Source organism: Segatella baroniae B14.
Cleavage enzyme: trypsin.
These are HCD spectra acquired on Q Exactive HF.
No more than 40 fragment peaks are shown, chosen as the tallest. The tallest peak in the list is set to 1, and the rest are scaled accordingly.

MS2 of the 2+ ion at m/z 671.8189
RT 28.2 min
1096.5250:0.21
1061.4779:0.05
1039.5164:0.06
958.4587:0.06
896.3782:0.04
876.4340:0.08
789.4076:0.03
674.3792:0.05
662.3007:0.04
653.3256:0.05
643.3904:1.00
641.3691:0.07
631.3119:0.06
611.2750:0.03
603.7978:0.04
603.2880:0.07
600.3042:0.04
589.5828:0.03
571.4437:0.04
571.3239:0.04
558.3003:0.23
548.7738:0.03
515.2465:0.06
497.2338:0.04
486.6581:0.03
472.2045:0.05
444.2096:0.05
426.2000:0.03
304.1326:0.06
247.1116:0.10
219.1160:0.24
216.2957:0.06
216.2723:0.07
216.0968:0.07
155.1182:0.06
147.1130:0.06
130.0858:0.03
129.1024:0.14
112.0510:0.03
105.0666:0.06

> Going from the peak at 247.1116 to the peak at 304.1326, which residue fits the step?
Peak-to-peak difference 57.0210; matches glycine (G), residue mass 57.0215.

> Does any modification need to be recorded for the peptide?
Yes, the peptide is modified: oxidation on M1.

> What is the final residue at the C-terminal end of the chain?
Lysine (K)

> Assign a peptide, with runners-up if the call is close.
M[Oxidation]VGYSDAEAQKK, probability 99%

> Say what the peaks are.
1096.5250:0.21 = y10
1061.4779:0.05 = ?
1039.5164:0.06 = y9
958.4587:0.06 = ?
896.3782:0.04 = ?
876.4340:0.08 = y8
789.4076:0.03 = y7
674.3792:0.05 = y6
662.3007:0.04 = ?
653.3256:0.05 = ?
643.3904:1.00 = ?
641.3691:0.07 = ?
631.3119:0.06 = ?
611.2750:0.03 = ?
603.7978:0.04 = ?
603.2880:0.07 = ?
600.3042:0.04 = ?
589.5828:0.03 = ?
571.4437:0.04 = ?
571.3239:0.04 = ?
558.3003:0.23 = ?
548.7738:0.03 = y10(2+)
515.2465:0.06 = ?
497.2338:0.04 = ?
486.6581:0.03 = ?
472.2045:0.05 = ?
444.2096:0.05 = ?
426.2000:0.03 = ?
304.1326:0.06 = b3
247.1116:0.10 = b2
219.1160:0.24 = a2
216.2957:0.06 = ?
216.2723:0.07 = ?
216.0968:0.07 = ?
155.1182:0.06 = ?
147.1130:0.06 = y1
130.0858:0.03 = y1-17
129.1024:0.14 = y1-18
112.0510:0.03 = ?
105.0666:0.06 = ?

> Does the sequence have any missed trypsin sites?
1 missed: after K11.